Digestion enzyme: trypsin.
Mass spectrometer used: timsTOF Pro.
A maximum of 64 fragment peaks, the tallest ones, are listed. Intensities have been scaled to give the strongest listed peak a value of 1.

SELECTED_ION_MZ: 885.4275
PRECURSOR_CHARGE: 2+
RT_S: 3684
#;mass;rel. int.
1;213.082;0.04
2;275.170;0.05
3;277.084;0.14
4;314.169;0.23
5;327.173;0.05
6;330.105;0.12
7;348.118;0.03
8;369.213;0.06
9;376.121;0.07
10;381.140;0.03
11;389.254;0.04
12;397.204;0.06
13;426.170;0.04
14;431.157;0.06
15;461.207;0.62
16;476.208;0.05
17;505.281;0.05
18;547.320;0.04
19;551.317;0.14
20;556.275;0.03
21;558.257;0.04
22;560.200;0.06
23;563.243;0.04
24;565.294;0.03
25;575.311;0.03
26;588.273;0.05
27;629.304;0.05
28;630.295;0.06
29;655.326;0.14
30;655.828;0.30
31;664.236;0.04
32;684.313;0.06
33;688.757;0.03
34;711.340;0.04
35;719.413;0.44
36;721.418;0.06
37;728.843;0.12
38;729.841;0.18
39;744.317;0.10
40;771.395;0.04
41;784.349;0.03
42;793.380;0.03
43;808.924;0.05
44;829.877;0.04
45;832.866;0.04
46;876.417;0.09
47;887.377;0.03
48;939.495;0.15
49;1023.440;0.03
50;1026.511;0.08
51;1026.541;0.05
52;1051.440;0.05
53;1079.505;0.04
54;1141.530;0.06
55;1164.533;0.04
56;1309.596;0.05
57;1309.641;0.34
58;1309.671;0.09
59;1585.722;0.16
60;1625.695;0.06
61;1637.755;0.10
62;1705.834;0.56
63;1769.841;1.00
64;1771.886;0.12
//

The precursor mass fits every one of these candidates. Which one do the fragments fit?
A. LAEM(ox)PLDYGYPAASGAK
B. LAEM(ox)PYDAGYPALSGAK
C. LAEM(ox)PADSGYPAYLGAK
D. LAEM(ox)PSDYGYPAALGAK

Option: C; peptide: LAEM(ox)PADSGYPAYLGAK. b and y ions matched to peaks: 8 for A, 8 for B, 16 for C and 8 for D.

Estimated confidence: 99%
Fragment matches: prec 1769.84 | b4 461.21 | y7 719.41 | y13 1309.64 | b3 314.17 | y15 1585.72 | y9 939.50 | internal-EM(ox) 277.08 | y13^2+ 655.33 | y5 551.32 | y14^2+ 728.84 | b7 744.32 | prec-H2O^2+ 876.42 | y10 1026.51 | y11 1141.53 | internal-M(ox)PAD 431.16 | b10 1051.44 | y3 275.17 | b6 629.30 | b5 558.26 | b6-CH4SO 565.29 | y15-H2O^2+ 784.35 | a10 1023.44